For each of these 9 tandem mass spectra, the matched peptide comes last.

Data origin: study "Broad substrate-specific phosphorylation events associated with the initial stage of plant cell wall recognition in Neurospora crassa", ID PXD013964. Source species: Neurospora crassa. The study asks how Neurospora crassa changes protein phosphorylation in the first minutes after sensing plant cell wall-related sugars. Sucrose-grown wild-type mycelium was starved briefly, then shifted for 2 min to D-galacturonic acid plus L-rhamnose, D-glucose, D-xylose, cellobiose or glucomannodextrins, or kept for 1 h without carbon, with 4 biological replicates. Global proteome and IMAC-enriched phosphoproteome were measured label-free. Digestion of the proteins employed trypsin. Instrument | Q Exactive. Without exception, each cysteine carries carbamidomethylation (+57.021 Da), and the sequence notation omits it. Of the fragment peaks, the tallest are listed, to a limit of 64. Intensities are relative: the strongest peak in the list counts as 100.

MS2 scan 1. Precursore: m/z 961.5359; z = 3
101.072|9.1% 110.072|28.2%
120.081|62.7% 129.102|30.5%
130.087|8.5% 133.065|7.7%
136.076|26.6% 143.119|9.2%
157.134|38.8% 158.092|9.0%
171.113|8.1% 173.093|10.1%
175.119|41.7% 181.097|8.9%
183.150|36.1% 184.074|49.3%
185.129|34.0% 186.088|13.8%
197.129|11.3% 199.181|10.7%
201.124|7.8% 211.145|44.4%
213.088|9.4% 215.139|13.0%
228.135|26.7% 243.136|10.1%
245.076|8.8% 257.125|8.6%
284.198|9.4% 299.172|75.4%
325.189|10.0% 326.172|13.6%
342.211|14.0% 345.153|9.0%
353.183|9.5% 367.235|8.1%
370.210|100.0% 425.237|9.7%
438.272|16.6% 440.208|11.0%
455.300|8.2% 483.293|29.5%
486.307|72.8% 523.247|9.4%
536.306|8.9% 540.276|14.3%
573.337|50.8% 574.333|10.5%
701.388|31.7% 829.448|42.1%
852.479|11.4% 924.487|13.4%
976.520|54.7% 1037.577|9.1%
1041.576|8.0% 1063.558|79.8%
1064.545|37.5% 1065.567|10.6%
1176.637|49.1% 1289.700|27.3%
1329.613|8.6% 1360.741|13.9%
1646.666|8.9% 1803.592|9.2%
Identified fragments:
175.119  y1 +R
486.307  y4 +PTI
573.337  y5 +S
701.388  y6 +Q
829.448  y7 +Q
976.520  y8 +F
1063.558  y9 +S
1176.637  y10 +L
1289.700  y11 +L
1360.741  y12 +A
185.129  b2 +AL
299.172  b3 +N
370.210  b4 +A
483.293  b5 +L
158.092  y1-NH3
353.183  b4-NH3
157.134  a2
342.211  a4
455.300  a5
183.150  int(PL-CO)
186.088  int(NA)
197.129  int(IT-H2O)
201.124  int(LS)
211.145  int(PL)
215.139  int(IT)
228.135  int(LN)
243.136  int(EL)
257.125  int(QQ)
101.072  immonium Q
120.081  immonium F
Proposed sequence: ALNALSTPLITELNAALLSFQQSPTIR
Estimated probability: 99%

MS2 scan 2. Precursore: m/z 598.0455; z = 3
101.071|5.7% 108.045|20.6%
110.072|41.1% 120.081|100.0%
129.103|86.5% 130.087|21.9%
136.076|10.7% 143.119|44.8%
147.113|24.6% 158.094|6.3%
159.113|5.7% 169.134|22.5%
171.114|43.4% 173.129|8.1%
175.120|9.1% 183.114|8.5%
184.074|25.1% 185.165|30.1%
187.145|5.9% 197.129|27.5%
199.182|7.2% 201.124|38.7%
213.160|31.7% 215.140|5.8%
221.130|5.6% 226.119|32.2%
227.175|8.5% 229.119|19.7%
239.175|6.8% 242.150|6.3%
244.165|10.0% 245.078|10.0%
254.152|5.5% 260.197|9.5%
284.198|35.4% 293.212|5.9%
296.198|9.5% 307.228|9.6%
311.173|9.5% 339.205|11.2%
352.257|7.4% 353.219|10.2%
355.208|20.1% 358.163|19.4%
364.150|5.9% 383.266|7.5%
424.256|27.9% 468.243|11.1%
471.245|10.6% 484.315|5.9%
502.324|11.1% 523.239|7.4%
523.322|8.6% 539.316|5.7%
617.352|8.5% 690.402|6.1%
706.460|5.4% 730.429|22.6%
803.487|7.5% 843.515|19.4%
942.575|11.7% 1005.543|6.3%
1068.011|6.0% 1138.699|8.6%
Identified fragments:
147.113  y1 +K
260.197  y2 +L
187.145  y3²⁺ +L
502.324  y4 +E
617.352  y5 +D
730.429  y6 +L
843.515  y7 +L
942.575  y8 +V
1138.699  y10 +PV
171.114  b2 +AV
284.198  b3 +I
383.266  b4 +V
129.103  y1-H2O
130.087  y1-NH3
484.315  y4-H2O
143.119  a2
296.198  int(PVV)
358.163  int(LDE)
471.245  int(LLDE)
Proposed sequence: AVIVISAPVVLLDELLK
Estimated probability: 99%

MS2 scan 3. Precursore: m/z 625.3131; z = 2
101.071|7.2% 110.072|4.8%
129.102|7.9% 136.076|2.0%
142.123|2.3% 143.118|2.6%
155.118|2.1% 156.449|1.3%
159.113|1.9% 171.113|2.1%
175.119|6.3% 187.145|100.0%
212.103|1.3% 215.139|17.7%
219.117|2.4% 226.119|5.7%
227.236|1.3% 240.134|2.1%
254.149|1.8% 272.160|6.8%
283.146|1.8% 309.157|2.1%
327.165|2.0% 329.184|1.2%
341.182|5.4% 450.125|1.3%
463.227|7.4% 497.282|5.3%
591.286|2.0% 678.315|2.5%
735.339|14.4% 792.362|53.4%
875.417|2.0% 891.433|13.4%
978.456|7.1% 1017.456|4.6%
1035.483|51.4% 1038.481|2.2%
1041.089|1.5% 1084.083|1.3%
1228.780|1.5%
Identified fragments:
175.119  y1 +R
463.227  y5
591.286  y6 +Q
678.315  y7 +S
735.339  y8 +G
792.362  y9 +G
891.433  y10 +V
978.456  y11 +S
1035.483  y12 +G
215.139  b2 +TI
272.160  b3 +G
254.149  b3-H2O
341.182  b4-H2O
187.145  a2
143.118  int(IG-CO)
171.113  int(IG)
101.071  immonium Q
Proposed sequence: TIGSVGGSQGSGSR
Estimated probability: 99%

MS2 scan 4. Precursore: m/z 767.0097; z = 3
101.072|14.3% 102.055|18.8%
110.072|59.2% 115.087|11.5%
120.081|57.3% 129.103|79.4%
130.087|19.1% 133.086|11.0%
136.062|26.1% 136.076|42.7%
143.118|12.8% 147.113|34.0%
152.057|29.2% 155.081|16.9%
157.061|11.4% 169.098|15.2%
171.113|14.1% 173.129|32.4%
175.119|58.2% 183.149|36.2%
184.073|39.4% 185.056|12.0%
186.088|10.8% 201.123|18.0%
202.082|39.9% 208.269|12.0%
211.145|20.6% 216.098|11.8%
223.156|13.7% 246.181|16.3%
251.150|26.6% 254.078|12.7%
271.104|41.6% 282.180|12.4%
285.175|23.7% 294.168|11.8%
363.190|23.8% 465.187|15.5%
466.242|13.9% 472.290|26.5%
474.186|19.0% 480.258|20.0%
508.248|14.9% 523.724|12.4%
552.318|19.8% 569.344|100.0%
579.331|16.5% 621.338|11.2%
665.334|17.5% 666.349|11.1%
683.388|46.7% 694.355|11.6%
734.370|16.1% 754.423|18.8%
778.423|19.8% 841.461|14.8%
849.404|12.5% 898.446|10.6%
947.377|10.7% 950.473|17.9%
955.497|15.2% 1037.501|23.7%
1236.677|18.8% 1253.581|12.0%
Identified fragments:
175.119  y1 +R
480.258  y4 +GTF
665.334  y6 +NA
778.423  y7 +L
950.473  y9 +GD
1037.501  y10 +S
1253.581  y12 +SE
294.168  b2 +RH
947.377  b8
474.186  b8²⁺
523.724  b9²⁺ +V
363.190  b3-H3PO4
271.104  b4-NH3²⁺
849.404  b8-H3PO4
465.187  b8-H2O²⁺
102.055  immonium E
110.072  immonium H
120.081  immonium F
Proposed sequence: RHS(+79.97)PSTSNVSESGDLNAGTFR
Estimated probability: 90%

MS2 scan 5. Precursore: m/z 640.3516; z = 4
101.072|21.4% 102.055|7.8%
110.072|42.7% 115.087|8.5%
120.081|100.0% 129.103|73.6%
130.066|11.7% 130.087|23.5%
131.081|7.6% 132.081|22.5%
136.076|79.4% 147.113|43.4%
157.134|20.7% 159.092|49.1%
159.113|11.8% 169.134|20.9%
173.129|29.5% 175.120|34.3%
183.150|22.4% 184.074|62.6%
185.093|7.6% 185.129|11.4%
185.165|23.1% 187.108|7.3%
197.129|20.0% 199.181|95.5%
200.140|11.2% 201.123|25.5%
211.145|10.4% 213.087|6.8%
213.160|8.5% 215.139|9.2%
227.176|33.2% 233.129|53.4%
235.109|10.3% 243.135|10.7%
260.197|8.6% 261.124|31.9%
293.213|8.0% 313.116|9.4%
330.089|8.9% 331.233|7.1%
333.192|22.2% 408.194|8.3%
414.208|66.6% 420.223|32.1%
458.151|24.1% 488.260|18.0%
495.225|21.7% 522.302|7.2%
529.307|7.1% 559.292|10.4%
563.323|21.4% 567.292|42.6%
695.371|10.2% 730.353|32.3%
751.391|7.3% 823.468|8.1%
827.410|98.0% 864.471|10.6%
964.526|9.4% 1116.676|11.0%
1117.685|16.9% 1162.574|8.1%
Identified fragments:
147.113  y1 +K
333.192  y2 +W
420.223  y3 +S
567.292  y4 +F
730.353  y5 +Y
827.410  y6 +P
414.208  y6²⁺
227.176  b2 +LI
129.103  y1-H2O
130.087  y1-NH3
695.371  b7-H2O
199.181  a2
157.134  int(AL-CO)
169.134  int(VP-CO)
173.129  int(TV-CO)
185.129  int(AL)
185.165  int(VL-CO)
197.129  int(VP)
201.123  int(TV)
213.160  int(VL)
233.129  int(PY-CO)
235.109  int(FS)
261.124  int(PY)
408.194  int(PYF)
495.225  int(PYFS)
110.072  immonium H
120.081  immonium F
136.076  immonium Y
159.092  immonium W
Proposed sequence: LINDTVGWVLHSALLVPYFSWK
Estimated probability: 90%

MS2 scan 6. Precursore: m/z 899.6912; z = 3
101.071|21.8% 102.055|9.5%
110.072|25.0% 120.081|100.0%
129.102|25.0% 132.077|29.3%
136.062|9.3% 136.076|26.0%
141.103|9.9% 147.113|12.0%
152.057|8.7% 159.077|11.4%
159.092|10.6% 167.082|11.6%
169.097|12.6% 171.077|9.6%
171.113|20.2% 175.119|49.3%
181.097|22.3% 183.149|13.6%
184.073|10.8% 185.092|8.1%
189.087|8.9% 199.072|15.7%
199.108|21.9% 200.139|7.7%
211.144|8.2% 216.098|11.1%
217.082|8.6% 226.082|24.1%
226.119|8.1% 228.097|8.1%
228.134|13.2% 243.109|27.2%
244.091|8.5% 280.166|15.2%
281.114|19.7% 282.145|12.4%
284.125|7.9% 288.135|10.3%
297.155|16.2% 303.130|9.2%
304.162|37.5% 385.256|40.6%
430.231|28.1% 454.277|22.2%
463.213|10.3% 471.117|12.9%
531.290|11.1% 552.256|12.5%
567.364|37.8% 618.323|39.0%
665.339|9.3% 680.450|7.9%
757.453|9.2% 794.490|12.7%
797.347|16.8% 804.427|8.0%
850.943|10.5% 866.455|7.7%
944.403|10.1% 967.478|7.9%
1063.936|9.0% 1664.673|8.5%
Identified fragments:
175.119  y1 +R
304.162  y2 +E
797.347  y7
944.403  y8 +F
1664.673  y14
1063.936  y18²⁺
243.109  b2 +NQ
226.082  b2-NH3
216.098  int(GAS)
463.213  int(PPMH)
101.071  immonium Q
102.055  immonium E
110.072  immonium H
120.081  immonium F
136.076  immonium Y
Proposed sequence: NQFT(+79.97)PPMHPEDDYTFGASYDER
Estimated probability: 90%

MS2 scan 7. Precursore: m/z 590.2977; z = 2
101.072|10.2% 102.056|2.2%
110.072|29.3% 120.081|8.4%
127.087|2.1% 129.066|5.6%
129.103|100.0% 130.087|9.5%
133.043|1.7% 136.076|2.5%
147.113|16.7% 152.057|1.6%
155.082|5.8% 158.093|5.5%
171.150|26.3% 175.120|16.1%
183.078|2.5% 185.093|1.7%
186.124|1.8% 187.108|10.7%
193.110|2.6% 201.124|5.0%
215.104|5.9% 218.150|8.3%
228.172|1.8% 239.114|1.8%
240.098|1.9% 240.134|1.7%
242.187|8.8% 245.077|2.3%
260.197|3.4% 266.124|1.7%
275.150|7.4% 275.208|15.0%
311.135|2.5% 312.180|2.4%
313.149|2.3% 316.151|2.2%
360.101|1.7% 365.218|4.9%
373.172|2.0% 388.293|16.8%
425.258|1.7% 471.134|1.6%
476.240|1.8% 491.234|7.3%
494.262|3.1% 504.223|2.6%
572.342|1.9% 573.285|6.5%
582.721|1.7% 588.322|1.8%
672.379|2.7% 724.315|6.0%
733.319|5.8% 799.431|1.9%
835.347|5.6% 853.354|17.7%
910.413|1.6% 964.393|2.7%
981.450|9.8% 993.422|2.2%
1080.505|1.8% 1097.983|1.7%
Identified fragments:
147.113  y1 +K
218.150  y2 +A
365.218  y3 +F
494.262  y4 +E
724.315  y6 +DD
853.354  y7 +E
981.450  y8 +K
491.234  y8²⁺
129.103  y1-H2O
130.087  y1-NH3
201.124  y2-NH3
835.347  y7-H2O
171.150  a2
360.101  int(EDD)
373.172  int(KED)
102.056  immonium E
120.081  immonium F
Proposed sequence: VVKEDDEFAK
Estimated probability: 99%

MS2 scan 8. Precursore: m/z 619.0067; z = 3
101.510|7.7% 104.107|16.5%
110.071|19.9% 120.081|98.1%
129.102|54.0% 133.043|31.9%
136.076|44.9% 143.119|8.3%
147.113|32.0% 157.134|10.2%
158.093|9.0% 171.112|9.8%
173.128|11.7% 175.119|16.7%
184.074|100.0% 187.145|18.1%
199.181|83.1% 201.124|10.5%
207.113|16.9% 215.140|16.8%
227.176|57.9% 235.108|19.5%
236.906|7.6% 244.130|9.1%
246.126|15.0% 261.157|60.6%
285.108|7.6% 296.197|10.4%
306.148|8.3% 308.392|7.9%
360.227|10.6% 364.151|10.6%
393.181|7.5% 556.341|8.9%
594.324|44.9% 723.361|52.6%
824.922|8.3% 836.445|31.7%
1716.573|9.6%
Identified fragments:
147.113  y1 +K
261.157  y2 +N
360.227  y3 +V
594.324  y5 +SF
723.361  y6 +E
836.445  y7 +L
227.176  b2 +LL
129.102  y1-H2O
244.130  y2-NH3
556.341  b5-H2O
199.181  a2
173.128  int(LS-CO)
201.124  int(LS)
207.113  int(SF-CO)
235.108  int(SF)
306.148  int(SFA)
364.151  int(ESF)
120.081  immonium F
133.043  immonium C(cam)
Proposed sequence: LLLSFATCILESFVNK
Estimated probability: 90%

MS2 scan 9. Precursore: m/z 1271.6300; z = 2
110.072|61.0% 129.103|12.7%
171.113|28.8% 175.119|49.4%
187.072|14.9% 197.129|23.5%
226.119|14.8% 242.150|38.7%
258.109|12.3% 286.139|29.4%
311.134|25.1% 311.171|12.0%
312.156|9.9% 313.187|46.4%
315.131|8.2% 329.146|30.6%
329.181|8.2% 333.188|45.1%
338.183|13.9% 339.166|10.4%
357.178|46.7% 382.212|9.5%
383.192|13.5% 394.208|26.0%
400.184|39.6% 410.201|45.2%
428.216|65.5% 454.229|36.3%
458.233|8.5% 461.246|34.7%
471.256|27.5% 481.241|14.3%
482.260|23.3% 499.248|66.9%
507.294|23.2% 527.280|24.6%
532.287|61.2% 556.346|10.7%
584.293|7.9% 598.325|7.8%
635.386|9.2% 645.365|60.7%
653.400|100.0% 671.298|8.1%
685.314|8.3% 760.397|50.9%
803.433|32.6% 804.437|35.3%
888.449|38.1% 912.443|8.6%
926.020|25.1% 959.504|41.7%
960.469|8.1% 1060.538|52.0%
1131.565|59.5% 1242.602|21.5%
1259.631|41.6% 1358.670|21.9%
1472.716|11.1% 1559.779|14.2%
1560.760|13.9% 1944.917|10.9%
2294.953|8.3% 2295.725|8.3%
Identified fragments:
175.119  y1 +R
333.188  y3 +SA
461.246  y4 +Q
532.287  y5 +A
645.365  y6 +L
760.397  y7 +D
888.449  y8 +Q
959.504  y9 +A
1060.538  y10 +T
1131.565  y11 +A
1259.631  y12 +Q
1472.716  y14 +NV
1559.779  y15 +S
1944.917  y19
242.150  b3 +AAV
313.187  b4 +A
428.216  b5 +D
499.248  b6 +A
598.325  b7 +V
912.443  b10 +GEQ
1242.602  y12-NH3
410.201  b5-H2O
481.241  b6-H2O
471.256  a6
171.113  int(AV)
187.072  int(AD)
258.109  int(EQ)
286.139  int(VAD)
311.134  int(EQA-H2O)
315.131  int(GEQ)
329.146  int(EQA)
357.178  int(QDL)
Proposed sequence: AAVADAVGEQASNVQATAQDLAQSAR
Estimated probability: 99%